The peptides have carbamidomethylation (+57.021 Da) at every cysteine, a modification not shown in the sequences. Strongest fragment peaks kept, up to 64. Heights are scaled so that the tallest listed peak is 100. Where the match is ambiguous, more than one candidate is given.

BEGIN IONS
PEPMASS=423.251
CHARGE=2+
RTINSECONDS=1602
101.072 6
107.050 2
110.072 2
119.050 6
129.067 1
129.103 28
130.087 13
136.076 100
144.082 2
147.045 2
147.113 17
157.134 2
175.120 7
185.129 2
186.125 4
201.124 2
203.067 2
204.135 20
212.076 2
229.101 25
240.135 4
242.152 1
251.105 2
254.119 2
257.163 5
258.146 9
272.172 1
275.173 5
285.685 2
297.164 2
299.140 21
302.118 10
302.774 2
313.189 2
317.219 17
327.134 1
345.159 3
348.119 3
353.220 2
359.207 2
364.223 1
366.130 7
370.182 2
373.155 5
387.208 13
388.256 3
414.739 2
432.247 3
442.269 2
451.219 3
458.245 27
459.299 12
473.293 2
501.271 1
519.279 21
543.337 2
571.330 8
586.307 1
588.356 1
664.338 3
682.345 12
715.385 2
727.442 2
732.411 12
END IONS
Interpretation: unassigned
Measured neutral mass: 844.487 Da

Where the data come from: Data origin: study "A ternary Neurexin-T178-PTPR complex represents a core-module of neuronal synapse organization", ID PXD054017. Species listed for the study: Mus musculus and Rattus norvegicus. Digestion of the proteins employed trypsin. Note that fragmentation was by HCD.